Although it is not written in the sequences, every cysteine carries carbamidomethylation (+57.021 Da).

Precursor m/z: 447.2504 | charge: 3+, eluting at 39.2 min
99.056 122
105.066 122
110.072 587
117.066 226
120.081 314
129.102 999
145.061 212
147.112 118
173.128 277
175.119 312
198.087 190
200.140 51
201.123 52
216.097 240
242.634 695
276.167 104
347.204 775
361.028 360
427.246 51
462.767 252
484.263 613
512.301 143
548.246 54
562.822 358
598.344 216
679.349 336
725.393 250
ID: GSATVAKAEAHGLK, probability 99%
Formula: C57H98N18O19; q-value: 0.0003; From protein: Ketol-acid reductoisomerase (NADP(+)) (ilvC, Q88DZ0); Protein positions: 49-62; Precursor neutral mass: 1338.729 Da; Residues whose order the peaks leave open: G1-S2, A8-L13
Peak annotations: 110.07 is H immonium; 117.07 is a(2); 129.10 is y(1)-H2O; 145.06 is b(2); 147.11 is y(1); 198.09 is b(3)-H2O; 216.10 is b(3); 427.25 is y(8)++; 462.77 is y(9)++; 512.30 is y(10)++; 562.82 is y(11)++; 598.34 is y(12)++; 725.39 is y(7)

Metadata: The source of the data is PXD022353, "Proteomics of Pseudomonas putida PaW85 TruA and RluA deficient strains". The sample was obtained from Pseudomonas putida KT2440. The sample: strain: PaW85 (KT2440 isogenic); material: whole cells; genotype: wild type; medium: M9 glucose + casamino acids; time: mid-log phase. The protein sample was treated with trypsin for digestion. The instrument was LTQ Orbitrap XL.